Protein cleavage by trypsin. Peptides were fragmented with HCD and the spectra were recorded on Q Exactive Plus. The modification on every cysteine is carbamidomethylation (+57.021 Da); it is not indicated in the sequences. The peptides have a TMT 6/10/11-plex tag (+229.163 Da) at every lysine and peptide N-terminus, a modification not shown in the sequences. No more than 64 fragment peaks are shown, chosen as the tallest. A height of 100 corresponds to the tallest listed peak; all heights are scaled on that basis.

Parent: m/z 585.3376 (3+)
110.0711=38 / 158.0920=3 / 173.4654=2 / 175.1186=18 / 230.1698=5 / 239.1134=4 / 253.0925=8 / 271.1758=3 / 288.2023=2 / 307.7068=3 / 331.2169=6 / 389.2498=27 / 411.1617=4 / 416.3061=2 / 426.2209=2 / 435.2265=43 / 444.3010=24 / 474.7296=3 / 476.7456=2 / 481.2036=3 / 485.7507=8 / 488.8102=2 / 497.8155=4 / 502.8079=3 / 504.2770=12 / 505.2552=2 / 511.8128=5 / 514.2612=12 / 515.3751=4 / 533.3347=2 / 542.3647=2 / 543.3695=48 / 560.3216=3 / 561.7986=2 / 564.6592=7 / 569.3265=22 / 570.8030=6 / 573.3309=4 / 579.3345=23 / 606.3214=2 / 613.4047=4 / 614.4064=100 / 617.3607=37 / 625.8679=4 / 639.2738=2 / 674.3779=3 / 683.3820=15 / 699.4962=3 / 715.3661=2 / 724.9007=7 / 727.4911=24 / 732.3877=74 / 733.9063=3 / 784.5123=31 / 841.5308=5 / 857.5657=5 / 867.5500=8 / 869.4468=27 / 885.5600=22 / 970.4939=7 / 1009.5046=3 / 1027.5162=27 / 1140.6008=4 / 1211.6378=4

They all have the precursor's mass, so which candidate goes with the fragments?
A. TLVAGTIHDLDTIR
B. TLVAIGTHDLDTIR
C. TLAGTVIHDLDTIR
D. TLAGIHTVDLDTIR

Choice B, TLVAIGTHDLDTIR. In terms of matched b and y ions, the counts are 22 for A, 28 for B, 16 for C and 13 for D.

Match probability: 99%
Peak assignments: {"110.07": "immonium H", "158.09": "y1-NH3", "175.12": "y1", "230.17": "tag ion", "239.11": "TH internal", "253.09": "HD internal", "271.18": "y2-NH3", "288.20": "y2", "331.22": "b1", "389.25": "y3", "411.16": "GTHD internal", "416.31": "a2", "426.22": "y7-H2O(2+)", "435.23": "y7(2+)", "444.30": "b2", "476.75": "y8-H2O(2+)", "481.20": "HDLD internal", "485.75": "y8(2+)", "502.81": "b8-H2O(2+)", "504.28": "y4", "505.26": "y9-H2O(2+)", "511.81": "b8(2+)", "514.26": "y9(2+)", "515.38": "a3", "543.37": "b3", "560.32": "b9-H2O(2+)", "561.80": "y10-H2O(2+)", "569.33": "b9(2+)", "570.80": "y10(2+)", "579.33": "precursor-H2O(3+)", "606.32": "y11(2+)", "614.41": "b4", "617.36": "y5", "625.87": "b10(2+)", "674.38": "b11-H2O(2+)", "683.38": "b11(2+)", "699.50": "a5", "715.37": "y6-NH3", "724.90": "b12-H2O(2+)", "727.49": "b5", "732.39": "y6", "733.91": "b12(2+)", "784.51": "b6", "857.57": "a7", "867.55": "b7-H2O", "869.45": "y7", "885.56": "b7", "970.49": "y8", "1009.50": "y9-H2O", "1027.52": "y9", "1140.60": "y10", "1211.64": "y11"}